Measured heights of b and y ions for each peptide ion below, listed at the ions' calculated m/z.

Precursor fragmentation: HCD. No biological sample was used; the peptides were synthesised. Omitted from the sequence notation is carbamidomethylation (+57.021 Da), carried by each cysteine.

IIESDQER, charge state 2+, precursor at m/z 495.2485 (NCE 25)
[175.1190, 1] <y1>;
[227.1754, 34] <b2>;
[304.1616, 1] <y2>;
[356.2180, 5] <b3>;
[382.1645, 1] <y6^2+>;
[432.2201, 3] <y3>;
[438.7065, 6] <y7^2+>;
[547.2471, 3] <y4>;
[634.2791, 21] <y5>;
[763.3217, 100] <y6>;
[876.4058, 11] <y7>

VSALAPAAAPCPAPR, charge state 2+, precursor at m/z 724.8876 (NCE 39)
[187.1077, 6] <b2>;
[258.1448, 14] <b3>;
[371.2289, 2] <b4>;
[440.2616, 8] <y4>;
[697.3450, 25] <y6>;
[768.3821, 9] <y7>;
[839.4193, 12] <y8>;
[910.4564, 9] <y9>;
[1007.5091, 100] <y10>;
[1078.5463, 19] <y11>

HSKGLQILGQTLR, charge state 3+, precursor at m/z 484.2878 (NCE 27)
[175.1190, 3] <y1>;
[225.0982, 2] <b2>;
[262.1530, 2] <b5^2+>;
[288.2030, 1] <y2>;
[326.1823, 7] <b6^2+>;
[344.2110, 6] <y6^2+>;
[382.7243, 34] <b7^2+>;
[389.2507, 6] <y3>;
[400.7531, 1] <y7^2+>;
[439.2664, 12] <b8^2+>;
[517.3093, 10] <y4>;
[523.2987, 5] <b5>;
[574.3307, 100] <y5>;
[613.8826, 1] <y11^2+>;
[651.3573, 13] <b6>;
[657.3986, 7] <y12^2+>;
[687.4148, 55] <y6>;
[764.4413, 13] <b7>;
[800.4988, 16] <y7>

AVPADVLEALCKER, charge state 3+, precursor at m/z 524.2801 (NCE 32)
[171.1128, 21] <b2>;
[175.1190, 9] <y1>;
[296.6472, 6] <y4^2+>;
[304.1616, 8] <y2>;
[353.1892, 5] <y5^2+>;
[388.7078, 12] <y6^2+>;
[432.2565, 9] <y3>;
[453.2291, 6] <y7^2+>;
[509.7711, 20] <y8^2+>;
[559.3054, 14] <y9^2+>;
[592.2872, 33] <y4>;
[616.8188, 58] <y10^2+>;
[652.3373, 70] <y11^2+>;
[700.8638, 100] <y12^2+>;
[705.3712, 23] <y5>;
[776.4083, 33] <y6>;
[905.4509, 44] <y7>;
[1018.5350, 32] <y8>;
[1117.6034, 6] <y9>;
[1232.6304, 9] <y10>;
[1303.6675, 3] <y11>

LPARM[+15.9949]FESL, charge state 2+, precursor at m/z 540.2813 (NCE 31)
[132.1019, 62] <y1>;
[211.1441, 11] <b2>;
[219.1339, 63] <y2>;
[282.1812, 2] <b3>;
[293.1625, 2] <b5^2+>;
[348.1765, 2] <y3>;
[366.6967, 5] <b6^2+>;
[431.2180, 17] <b7^2+>;
[438.2823, 4] <b4>;
[474.7340, 37] <b8^2+>;
[483.7393, 100] <y8^2+>;
[585.3177, 4] <b5>;
[732.3862, 9] <b6>;
[861.4287, 45] <b7>;
[869.4186, 35] <y7>;
[966.4713, 49] <y8>

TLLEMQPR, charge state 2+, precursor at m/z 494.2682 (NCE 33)
[175.1190, 5] <y1>;
[215.1390, 41] <b2>;
[272.1717, 8] <y2>;
[328.2231, 3] <b3>;
[387.2024, 1] <y6^2+>;
[400.2303, 5] <y3>;
[531.2708, 33] <y4>;
[660.3134, 46] <y5>;
[773.3975, 100] <y6>;
[886.4815, 2] <y7>

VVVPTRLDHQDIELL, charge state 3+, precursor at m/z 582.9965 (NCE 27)
[132.1019, 24] <y1>;
[199.1441, 34] <b2>;
[245.1860, 12] <y2>;
[298.2125, 5] <b3>;
[573.3250, 5] <b10^2+>;
[630.8384, 25] <b11^2+>;
[687.3804, 15] <b12^2+>;
[725.3884, 20] <y12^2+>;
[751.9017, 100] <b13^2+>;
[774.9227, 28] <y13^2+>;
[808.4437, 26] <b14^2+>;
[824.4568, 6] <y14^2+>;
[867.4570, 1] <y7>;
[880.5251, 2] <b8>;
[1017.5840, 3] <b9>

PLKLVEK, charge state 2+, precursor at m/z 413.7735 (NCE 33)
[147.1128, 50] <y1>;
[211.1441, 31] <b2>;
[276.1554, 30] <y2>;
[308.7050, 4] <y5^2+>;
[339.2391, 18] <b3>;
[365.2471, 9] <y6^2+>;
[375.2238, 42] <y3>;
[452.3231, 22] <b4>;
[488.3079, 58] <y4>;
[551.3915, 9] <b5>;
[616.4028, 100] <y5>;
[680.4341, 10] <b6>;
[729.4869, 76] <y6>

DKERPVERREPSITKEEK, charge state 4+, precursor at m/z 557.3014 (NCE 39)
[147.1128, 96] <y1>;
[244.1292, 9] <b2>;
[276.1554, 42] <y2>;
[389.5511, 6] <b9^3+>;
[405.1980, 4] <y3>;
[432.5653, 22] <b10^3+>;
[458.2563, 6] <y11^3+>;
[493.9269, 13] <b12^3+>;
[505.7725, 7] <b8^2+>;
[529.2729, 12] <b4>;
[533.2930, 12] <y4>;
[565.3042, 16] <b14^3+>;
[583.8231, 12] <b9^2+>;
[608.0025, 100] <b15^3+>;
[634.3406, 26] <y5>;
[648.3444, 12] <b10^2+>;
[651.0167, 59] <b16^3+>;
[661.6921, 19] <y16^3+>;
[694.0309, 62] <b17^3+>;
[704.3904, 7] <y17^3+>;
[725.3940, 6] <b6>;
[847.4526, 12] <b14^2+>;
[854.4366, 17] <b7>

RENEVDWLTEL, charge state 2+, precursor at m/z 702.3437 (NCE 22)
[132.1019, 5] <y1>;
[261.1445, 27] <y2>;
[362.1922, 47] <y3>;
[465.2092, 16] <b7^2+>;
[475.2762, 14] <y4>;
[521.7513, 35] <b8^2+>;
[529.2365, 5] <b4>;
[572.2751, 41] <b9^2+>;
[628.3049, 59] <b5>;
[636.7964, 16] <b10^2+>;
[661.3555, 6] <y5>;
[743.3318, 28] <b6>;
[776.3825, 4] <y6>;
[929.4112, 55] <b7>;
[1042.4952, 100] <b8>;
[1143.5430, 61] <b9>;
[1272.5854, 14] <b10>